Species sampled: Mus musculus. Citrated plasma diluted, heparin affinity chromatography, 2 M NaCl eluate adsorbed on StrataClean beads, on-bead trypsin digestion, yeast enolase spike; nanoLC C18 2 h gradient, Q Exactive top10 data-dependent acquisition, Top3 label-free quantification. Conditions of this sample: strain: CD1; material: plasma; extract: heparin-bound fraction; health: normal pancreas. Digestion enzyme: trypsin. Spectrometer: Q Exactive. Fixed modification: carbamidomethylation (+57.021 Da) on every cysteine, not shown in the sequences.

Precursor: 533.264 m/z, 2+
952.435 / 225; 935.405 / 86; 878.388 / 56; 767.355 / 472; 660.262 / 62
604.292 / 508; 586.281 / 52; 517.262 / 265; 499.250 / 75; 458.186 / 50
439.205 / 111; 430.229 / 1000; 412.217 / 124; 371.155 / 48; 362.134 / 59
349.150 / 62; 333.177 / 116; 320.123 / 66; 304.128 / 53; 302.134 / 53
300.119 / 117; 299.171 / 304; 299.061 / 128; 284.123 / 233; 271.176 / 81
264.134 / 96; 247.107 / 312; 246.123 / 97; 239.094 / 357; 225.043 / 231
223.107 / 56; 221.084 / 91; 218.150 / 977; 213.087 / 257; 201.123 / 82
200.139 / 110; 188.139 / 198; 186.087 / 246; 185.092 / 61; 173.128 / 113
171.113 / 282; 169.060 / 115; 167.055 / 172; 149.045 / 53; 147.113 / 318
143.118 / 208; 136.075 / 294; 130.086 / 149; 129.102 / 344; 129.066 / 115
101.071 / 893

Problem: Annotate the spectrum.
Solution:
mz,ion
147.113,y1 +K
218.150,y2 +A
333.177,y3 +D
430.229,y4 +P
517.262,y5 +S
604.292,y6 +S
767.355,y7 +Y
952.435,y9 +GQ
171.113,b2 +LG
299.171,b3 +Q
129.102,y1-H2O
130.086,y1-NH3
200.139,y2-H2O
201.123,y2-NH3
412.217,y4-H2O
499.250,y5-H2O
586.281,y6-H2O
878.388,y8-NH3
439.205,y8-H2O++
935.405,y9-NH3
143.118,a2
271.176,a3
185.092,int(SP)
186.087,int(GQ)
213.087,int(PD)
284.123,int(PDA)
300.119,int(SPD)
349.150,int(GQY)
371.155,int(SPDA)
101.071,imm Q
136.075,imm Y

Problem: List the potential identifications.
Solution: LGQYSSPDAK 0.99

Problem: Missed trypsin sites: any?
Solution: None were missed.